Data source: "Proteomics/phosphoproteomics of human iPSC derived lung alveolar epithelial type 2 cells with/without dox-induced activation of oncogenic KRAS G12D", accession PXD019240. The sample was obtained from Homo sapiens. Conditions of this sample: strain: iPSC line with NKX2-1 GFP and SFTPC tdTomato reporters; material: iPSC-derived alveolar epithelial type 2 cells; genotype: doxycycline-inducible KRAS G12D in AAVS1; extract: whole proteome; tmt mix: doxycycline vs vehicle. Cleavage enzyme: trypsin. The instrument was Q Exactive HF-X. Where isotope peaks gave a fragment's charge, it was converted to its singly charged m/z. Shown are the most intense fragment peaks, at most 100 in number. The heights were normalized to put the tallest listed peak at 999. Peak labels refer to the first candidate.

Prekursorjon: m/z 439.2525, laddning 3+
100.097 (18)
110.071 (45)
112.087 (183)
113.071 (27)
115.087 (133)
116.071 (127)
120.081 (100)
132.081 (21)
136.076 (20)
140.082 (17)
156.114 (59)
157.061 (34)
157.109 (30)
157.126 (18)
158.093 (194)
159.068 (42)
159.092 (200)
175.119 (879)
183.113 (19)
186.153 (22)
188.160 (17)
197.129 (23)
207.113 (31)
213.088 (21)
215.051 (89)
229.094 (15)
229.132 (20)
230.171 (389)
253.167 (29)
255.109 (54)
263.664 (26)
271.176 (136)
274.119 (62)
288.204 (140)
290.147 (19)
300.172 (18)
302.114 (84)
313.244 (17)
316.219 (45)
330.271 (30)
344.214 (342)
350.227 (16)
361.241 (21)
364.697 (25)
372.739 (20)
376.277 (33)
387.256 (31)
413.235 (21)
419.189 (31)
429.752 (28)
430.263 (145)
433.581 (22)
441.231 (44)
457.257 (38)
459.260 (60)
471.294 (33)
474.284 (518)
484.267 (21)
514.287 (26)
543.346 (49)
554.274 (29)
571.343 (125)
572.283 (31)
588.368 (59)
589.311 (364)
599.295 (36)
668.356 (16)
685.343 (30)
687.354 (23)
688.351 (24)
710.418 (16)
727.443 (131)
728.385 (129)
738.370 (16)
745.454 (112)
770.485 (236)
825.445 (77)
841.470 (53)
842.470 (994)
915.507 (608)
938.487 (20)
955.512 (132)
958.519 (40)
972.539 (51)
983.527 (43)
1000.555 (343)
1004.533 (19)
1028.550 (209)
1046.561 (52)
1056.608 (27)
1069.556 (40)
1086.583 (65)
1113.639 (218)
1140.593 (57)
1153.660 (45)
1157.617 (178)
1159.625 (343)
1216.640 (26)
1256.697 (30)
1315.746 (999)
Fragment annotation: 175.119 -> y(1) | 288.204 -> y(2) | 474.284 -> y(3) | 589.311 -> y(4) | 429.752 -> y(6)(2+) | 972.539 -> y(7) | 344.214 -> b(1) | 571.343 -> b(3) | 727.443 -> b(4) | 842.470 -> b(5) | 1028.550 -> b(6) | 157.109 -> y(1)-H2O | 158.093 -> y(1)-NH3 | 271.176 -> y(2)-NH3 | 457.257 -> y(3)-NH3 | 229.132 -> y(3)-NH3(2+) | 572.283 -> y(4)-NH3 | 728.385 -> y(5)-NH3 | 364.697 -> y(5)-NH3(2+) | 841.470 -> y(6)-NH3 | 955.512 -> y(7)-NH3 | 441.231 -> b(2)-NH3 | 710.418 -> b(4)-NH3 | 825.445 -> b(5)-NH3 | 316.219 -> a(1) | 430.263 -> a(2) | 543.346 -> a(3) | 1000.555 -> a(6) | 433.581 -> precursor-NH3(3+) | 1315.746 -> precursor | 274.119 -> internal DW-CO | 300.172 -> internal WL | 302.114 -> internal DW | 112.087 -> imm R-NH3 | 159.092 -> imm W | 230.171 -> cleaved tag
Putative peptide: (tmt)-NNLRDWLR (almost certain)
Modifications: a TMT 6/10/11-plex tag on the N-terminus; Chemical formula: C55[13C]4H95N18[15N]O15; Mass error: -0.2 ppm; Explained intensity: 66%; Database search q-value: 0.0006; Stretches of unproven order: none